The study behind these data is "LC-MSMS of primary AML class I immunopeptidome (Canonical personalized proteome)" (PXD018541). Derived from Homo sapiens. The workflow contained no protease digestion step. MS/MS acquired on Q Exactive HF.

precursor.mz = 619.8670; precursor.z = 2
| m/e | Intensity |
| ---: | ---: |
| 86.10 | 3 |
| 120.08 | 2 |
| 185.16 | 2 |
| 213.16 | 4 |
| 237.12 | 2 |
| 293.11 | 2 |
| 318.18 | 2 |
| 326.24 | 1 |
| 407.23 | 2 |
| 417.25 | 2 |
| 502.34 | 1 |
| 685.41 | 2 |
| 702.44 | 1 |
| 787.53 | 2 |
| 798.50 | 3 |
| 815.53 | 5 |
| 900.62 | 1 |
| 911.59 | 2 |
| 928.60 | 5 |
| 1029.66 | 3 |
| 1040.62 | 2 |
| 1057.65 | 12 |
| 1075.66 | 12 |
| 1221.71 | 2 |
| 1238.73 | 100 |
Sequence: RRIYLILEY - 0.99
PTMs: none; Formula: C59H95N15O14; Mass error: +0.9 ppm; Intensity explained: 82%; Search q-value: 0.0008; Protein match: Aurora kinase B (AURKB, Q96GD4); Position in protein: 148-156; Residues whose order the peaks leave open: R1-L5
Ion assignments: 1238.73 p | 1057.65 b8 | 928.60 b7 | 815.53 b6 | 86.10 immonium L/I | 798.50 b6-NH3 | 1029.66 a8 | 787.53 a6 | 293.11 y2-H2O | 685.41 b5-NH3 | 911.59 b7-NH3 | 1040.62 b8-NH3 | 702.44 b5 | 900.62 a7